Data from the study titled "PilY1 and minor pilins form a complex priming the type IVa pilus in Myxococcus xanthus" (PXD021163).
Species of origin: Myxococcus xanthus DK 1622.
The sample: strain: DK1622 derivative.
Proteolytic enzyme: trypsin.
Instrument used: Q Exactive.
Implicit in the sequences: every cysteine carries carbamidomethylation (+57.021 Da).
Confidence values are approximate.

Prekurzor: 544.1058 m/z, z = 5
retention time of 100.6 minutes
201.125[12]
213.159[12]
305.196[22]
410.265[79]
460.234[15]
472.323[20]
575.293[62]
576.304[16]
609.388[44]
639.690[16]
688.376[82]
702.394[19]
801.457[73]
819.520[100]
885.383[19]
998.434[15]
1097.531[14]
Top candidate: VGRFDLLLGEEGHEVFVPLHALLR - fairly confident
Modified residues: none; Elemental formula: C126H198N34O33; Share of listed intensity explained: 78%; Bond coverage: 6 of 23; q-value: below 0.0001; Protein match: Uncharacterized protein (MXAN_5793, Q1D093); Position in protein: 355-378; Protein's organism: Myxococcus xanthus; Order not fixed by the main ion series: V1-D5, L8-V17, P18-L19, A21-R24
Peaks accounted for:
- 472.323: y4
- 609.388: y5
- 305.196: y5^2
- 819.520: y7
- 410.265: y7^2
- 575.293: b5
- 688.376: b6
- 801.457: b7